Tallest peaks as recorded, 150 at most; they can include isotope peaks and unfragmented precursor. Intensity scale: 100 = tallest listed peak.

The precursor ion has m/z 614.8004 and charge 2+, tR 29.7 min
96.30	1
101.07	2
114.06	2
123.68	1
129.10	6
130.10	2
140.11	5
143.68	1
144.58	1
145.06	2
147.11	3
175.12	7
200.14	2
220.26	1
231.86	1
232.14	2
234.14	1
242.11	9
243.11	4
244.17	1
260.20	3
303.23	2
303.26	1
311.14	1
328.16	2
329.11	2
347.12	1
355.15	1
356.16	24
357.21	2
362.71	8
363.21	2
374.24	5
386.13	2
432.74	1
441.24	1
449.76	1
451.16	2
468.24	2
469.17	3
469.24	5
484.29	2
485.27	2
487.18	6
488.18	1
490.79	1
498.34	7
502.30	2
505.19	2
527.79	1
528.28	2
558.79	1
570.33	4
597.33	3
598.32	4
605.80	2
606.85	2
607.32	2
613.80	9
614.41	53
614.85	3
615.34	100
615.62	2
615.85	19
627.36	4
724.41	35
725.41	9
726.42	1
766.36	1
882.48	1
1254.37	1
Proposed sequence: SGSDGTPGPGK[Propionyl]GR
P(correct): 90%
PTMs: propionylation on K11
Molecular formula: C49H81N17O20
Calculated mass: 1227.5844 Da
Error: +1.5 ppm
Matched intensity: 22%
Bond coverage: 7 of 12
Protein match: LIM domain-containing protein ajuba (AJUBA, Q96IF1)
Measured neutral mass: 1227.586 Da
Fragment matches:
b2: 145.06
y1: 175.12
y2: 232.14
b4-18: 329.11
b4: 347.12
y7^2: 362.71
y7^2 isotope: 363.21
b5-18: 386.13
y9-18^2: 432.74
b6-18: 487.18
b6-18 isotope: 488.18
b6: 505.19
y5: 570.33
precursor-18^2: 605.80
y6: 627.36
y7: 724.41
y7 isotope: 725.41
y7 2nd isotope: 726.42
y9: 882.48

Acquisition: The sample analysed here came from Homo sapiens. Conditions of this sample: strain: U2OS; material: cells (histone gel bands from total extract). The peptides result from digestion with trypsin. Precursors were fragmented using HCD; instrument: Q Exactive HF.